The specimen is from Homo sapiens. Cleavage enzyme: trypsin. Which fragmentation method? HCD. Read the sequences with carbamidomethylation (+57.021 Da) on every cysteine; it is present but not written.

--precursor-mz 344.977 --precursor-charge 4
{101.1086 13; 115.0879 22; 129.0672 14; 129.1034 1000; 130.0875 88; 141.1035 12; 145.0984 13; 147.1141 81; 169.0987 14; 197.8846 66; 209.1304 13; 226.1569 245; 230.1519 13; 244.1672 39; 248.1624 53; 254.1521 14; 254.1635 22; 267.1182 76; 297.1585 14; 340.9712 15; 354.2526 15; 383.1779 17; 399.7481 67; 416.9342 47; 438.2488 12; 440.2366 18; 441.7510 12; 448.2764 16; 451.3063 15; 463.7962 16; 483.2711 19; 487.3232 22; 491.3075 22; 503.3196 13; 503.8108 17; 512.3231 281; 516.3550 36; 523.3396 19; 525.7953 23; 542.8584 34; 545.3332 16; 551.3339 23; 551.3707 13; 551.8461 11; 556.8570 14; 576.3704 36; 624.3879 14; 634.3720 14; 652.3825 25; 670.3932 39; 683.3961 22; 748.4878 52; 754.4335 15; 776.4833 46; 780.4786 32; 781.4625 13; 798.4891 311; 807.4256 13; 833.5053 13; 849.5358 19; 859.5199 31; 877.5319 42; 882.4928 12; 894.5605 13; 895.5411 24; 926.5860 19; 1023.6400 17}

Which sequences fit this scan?
#1 KPKPKPRPSITK	high, 99%

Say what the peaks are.
m/z 129.1034: y1-H2O+
m/z 798.4891: y7+
m/z 512.3231: y9++
m/z 226.1569: b2+
m/z 130.0875: y1-NH3+
m/z 147.1141: y1+
m/z 399.7481: y7++
m/z 248.1624: y2+
m/z 416.9342: y11+++
m/z 576.3704: y10++
m/z 780.4786: y7-H2O+
m/z 652.3825: internal-PRPSIT
m/z 551.3339: internal-PRPSI
m/z 254.1635: internal-PR
m/z 926.5860: y8+
m/z 503.8108: y9-NH3++
m/z 1023.6400: y9+
m/z 545.3332: y5+
m/z 463.7962: y8++
m/z 448.2764: y4+
m/z 451.3063: b4+
m/z 354.2526: b3+
m/z 556.8570: b10-NH3++
m/z 209.1304: b2-NH3+
m/z 503.3196: y9-H2O++
m/z 781.4625: y7-NH3+
m/z 230.1519: y2-H2O+
m/z 101.1086: a1+
m/z 438.2488: internal-PRPS

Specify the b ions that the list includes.
b2, b3 and b4.